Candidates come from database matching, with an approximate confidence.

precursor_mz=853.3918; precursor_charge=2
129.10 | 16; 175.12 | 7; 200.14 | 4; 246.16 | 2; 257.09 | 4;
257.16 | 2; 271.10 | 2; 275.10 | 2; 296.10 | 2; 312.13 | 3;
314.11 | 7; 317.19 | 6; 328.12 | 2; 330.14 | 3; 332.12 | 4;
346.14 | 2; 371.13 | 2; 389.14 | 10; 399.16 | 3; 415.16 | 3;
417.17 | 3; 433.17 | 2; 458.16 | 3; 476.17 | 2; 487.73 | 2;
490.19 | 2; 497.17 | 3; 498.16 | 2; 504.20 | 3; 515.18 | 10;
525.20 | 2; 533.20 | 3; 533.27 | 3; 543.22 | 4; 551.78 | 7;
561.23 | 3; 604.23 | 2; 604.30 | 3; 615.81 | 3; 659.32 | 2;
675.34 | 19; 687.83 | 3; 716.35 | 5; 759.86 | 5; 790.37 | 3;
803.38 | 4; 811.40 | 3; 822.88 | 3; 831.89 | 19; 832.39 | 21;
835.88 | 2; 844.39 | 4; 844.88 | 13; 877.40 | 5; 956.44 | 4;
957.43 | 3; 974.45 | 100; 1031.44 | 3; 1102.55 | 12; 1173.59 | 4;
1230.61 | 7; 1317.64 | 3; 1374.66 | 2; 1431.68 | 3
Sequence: [Carbamyl]-GSSGGSGAKPSDAASEAAR (confident, 99%)
Modifications: carbamylation on the N-terminus
Calculated mass: 1704.7663 Da
Precursor error: +1.6 ppm
Explained intensity: 73%
Source protein: Eukaryotic translation initiation factor 4 gamma 1 (EIF4G1, Q04637)
Order taken from the database: S15-E16
Annotated peaks: 175.12 [y1] | 200.14 [int(AK)] | 246.16 [y2] | 257.09 [b3-H2O] | 257.16 [int(GAK)] | 275.10 [b3] | 314.11 [b4-H2O] | 317.19 [y3] | 332.12 [b4] | 371.13 [b5-H2O] | 389.14 [b5] | 458.16 [b6-H2O] | 476.17 [b6] | 487.73 [y10^2+] | 515.18 [b7-H2O] | 533.20 [b7] | 533.27 [y5] | 551.78 [y11^2+] | 604.23 [b8] | 604.30 [y6] | 615.81 [y13^2+] | 659.32 [y14^2+] | 675.34 [y7] | 687.83 [y15^2+] | 716.35 [y16^2+] | 759.86 [y17^2+] | 790.37 [y8] | 803.38 [y18^2+] | 844.39 [p-H2O^2+] | 844.88 [p-NH3^2+] | 877.40 [y9] | 956.44 [y10-H2O] | 957.43 [y10-NH3] | 974.45 [y10] | 1031.44 [b12] | 1102.55 [y11] | 1173.59 [y12] | 1230.61 [y13] | 1317.64 [y14] | 1374.66 [y15] | 1431.68 [y16]

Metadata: Organism: Homo sapiens. Sample details: clinical group: histologically normal; time: adult; material: CD4+ T cells; extract: basic reversed-phase peptide fractionation; method: basic reversed-phase fractionation, LTQ Orbitrap Elite; fraction: 01. The protease used was trypsin. For these spectra the fragmentation method was HCD.